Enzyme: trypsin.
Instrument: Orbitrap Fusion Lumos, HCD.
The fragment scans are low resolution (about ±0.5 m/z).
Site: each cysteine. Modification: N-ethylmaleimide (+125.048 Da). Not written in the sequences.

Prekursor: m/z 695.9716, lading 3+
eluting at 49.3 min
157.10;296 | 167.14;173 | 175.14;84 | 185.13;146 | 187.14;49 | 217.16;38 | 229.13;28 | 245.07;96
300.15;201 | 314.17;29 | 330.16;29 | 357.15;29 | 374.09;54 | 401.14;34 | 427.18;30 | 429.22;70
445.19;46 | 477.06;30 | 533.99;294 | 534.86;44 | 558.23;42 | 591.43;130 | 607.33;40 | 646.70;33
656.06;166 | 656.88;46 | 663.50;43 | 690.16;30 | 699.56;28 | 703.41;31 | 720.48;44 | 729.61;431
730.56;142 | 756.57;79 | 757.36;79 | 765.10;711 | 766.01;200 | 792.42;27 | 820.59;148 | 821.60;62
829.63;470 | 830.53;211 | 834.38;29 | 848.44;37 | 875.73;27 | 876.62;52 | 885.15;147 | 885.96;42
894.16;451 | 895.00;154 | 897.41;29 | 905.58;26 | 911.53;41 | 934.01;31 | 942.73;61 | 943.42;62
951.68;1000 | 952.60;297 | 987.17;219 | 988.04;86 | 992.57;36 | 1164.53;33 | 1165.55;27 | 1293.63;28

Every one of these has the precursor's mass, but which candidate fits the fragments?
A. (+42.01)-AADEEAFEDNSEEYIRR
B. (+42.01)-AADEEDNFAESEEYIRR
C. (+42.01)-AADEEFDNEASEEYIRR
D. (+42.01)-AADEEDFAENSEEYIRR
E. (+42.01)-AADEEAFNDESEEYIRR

A
How many b and y ions match? 18 for A, 14 for B, 15 for C, 15 for D and 15 for E.

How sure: high, 85%
Peak annotations:
m/z 157.10: a2 or y1-H2O
m/z 167.14: b2-H2O
m/z 175.14: y1
m/z 185.13: b2
m/z 300.15: b3
m/z 314.17: y2-NH3
m/z 429.22: b4
m/z 533.99: y8^2+
m/z 558.23: b5
m/z 591.43: y9^2+
m/z 607.33: y4
m/z 656.06: y10^2+
m/z 690.16: parent-H2O^3+
m/z 729.61: y11^2+
m/z 765.10: y12^2+
m/z 820.59: y13-H2O^2+
m/z 829.63: y13^2+
m/z 848.44: y6-NH3
m/z 885.15: y14-H2O^2+
m/z 894.16: y14^2+
m/z 951.68: y15^2+
m/z 987.17: y16^2+
m/z 1293.63: y10-NH3